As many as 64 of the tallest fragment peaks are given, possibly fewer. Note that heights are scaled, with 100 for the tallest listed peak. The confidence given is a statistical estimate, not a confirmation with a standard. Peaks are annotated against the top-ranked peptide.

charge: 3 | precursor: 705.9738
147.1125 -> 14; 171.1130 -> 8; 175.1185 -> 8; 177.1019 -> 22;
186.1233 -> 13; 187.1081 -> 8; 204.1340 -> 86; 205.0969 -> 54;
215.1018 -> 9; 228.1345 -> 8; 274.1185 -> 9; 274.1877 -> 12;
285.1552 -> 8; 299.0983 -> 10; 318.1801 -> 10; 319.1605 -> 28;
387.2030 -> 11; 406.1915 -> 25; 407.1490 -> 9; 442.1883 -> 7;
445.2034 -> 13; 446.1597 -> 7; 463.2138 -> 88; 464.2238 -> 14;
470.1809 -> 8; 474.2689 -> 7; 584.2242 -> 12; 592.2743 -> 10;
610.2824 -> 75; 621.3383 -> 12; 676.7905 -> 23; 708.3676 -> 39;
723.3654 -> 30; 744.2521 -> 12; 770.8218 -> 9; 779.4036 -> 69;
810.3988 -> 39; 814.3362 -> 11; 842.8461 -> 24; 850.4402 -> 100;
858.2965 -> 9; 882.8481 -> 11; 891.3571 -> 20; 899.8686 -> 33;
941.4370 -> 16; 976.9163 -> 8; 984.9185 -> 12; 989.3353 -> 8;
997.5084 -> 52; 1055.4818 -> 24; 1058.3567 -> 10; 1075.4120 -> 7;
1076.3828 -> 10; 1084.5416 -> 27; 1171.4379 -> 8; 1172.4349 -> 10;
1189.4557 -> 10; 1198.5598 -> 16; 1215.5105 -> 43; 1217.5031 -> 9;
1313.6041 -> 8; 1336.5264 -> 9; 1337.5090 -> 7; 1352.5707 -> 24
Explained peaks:
m/z 147.1125: y1
m/z 171.1130: internal GI
m/z 177.1019: a2
m/z 186.1233: y2-H2O
m/z 187.1081: y2-NH3
m/z 204.1340: y2
m/z 205.0969: b2
m/z 228.1345: internal IN
m/z 285.1552: internal GIN
m/z 318.1801: b3
m/z 319.1605: y3
m/z 406.1915: y4
m/z 445.2034: y5-H2O
m/z 463.2138: y5
m/z 592.2743: y6-H2O
m/z 610.2824: y6
m/z 676.7905: y12++
m/z 723.3654: y7
m/z 770.8218: y14++
m/z 810.3988: y8
m/z 814.3362: y15++
m/z 842.8461: y16++
m/z 891.3571: y17-NH3++
m/z 899.8686: y17++
m/z 941.4370: y9
m/z 984.9185: y19++
m/z 1055.4818: y10
m/z 1215.5105: y11
m/z 1352.5707: y12
Call: FGINGSGMHC[Carbamidomethyl]NMSLFGSDGK [0.99]
Explained intensity: 57% | Backbone bonds with an ion: 18 of 19 | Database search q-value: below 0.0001 | Taxon: Streptococcus mutans | Measured neutral mass: 2114.900 Da | Order not fixed by the main ion series: G7-M8

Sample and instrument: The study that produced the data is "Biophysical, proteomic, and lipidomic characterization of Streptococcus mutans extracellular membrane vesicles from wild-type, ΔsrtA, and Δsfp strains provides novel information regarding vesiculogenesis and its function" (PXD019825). The sample under study is from Streptococcus mutans serotype C. Sample details: material: cytoplasmic membrane; medium: Terleckyj defined medium; genotype: wild type. For digestion, trypsin was used. These spectra were measured on Q Exactive HF.